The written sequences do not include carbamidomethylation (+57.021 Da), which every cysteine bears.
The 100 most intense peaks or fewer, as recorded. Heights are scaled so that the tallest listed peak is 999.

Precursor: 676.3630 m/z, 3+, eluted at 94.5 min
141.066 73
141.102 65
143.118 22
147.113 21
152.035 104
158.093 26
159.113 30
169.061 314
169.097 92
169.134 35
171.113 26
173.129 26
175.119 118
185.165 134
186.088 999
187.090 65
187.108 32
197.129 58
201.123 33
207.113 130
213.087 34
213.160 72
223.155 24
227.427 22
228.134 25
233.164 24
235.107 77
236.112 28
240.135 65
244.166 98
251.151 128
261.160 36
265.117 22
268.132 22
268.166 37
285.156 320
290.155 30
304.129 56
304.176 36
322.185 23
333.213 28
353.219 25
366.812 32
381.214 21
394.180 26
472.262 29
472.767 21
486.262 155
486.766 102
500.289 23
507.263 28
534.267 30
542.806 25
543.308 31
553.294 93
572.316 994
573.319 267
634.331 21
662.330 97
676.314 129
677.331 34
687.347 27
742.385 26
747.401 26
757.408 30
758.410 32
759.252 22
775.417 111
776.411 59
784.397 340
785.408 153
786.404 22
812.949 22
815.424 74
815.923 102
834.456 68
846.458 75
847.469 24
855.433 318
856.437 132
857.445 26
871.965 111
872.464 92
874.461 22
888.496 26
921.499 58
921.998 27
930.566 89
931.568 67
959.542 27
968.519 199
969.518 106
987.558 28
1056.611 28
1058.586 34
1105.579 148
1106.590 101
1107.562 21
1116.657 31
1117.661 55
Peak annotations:
175.119,y1
572.316,y5
687.347,y6
784.397,y7
855.433,y8
968.519,y9
1105.579,y10
553.294,y10(2+)
815.424,y14(2+)
871.965,y15(2+)
921.499,y16(2+)
186.088,b2
285.156,b3
169.061,b2-NH3
268.132,b3-NH3
381.214,b4-NH3
158.093,a2
141.102,int AP-CO
169.097,int AP
185.165,int VL-CO
213.087,int PD
213.160,int VL
223.155,int LH-CO
228.134,int QV
233.164,int LF-CO
251.151,int LH
261.160,int LF
265.117,int TY
322.185,int HLA
187.090,b2 iso1
573.319,y5 iso1
815.923,y14(2+) iso1
856.437,y8 iso1
857.445,y8 iso2
872.464,y15(2+) iso1
921.998,y16(2+) iso1
969.518,y9 iso1
1106.590,y10 iso1
ID: GQVLFTYLHLAPDPAQTR 99%
Elemental formula: C93H143N25O26
Precursor mass error: +1.8 ppm
Intensity explained: 66%
Protein's organism: Paracoccus denitrificans
Stretches of unproven order: G1-Q2, F5-L8, P14-T17

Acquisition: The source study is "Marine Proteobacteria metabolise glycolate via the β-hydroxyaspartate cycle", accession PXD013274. Sample species: Paracoccus denitrificans PD1222. Recorded for this sample: strain: PD1222; material: cells; time: mid-exponential phase; extract: SDS lysate, tryptic peptides (SP3). The digest was prepared with trypsin. Spectrometer: Q Exactive.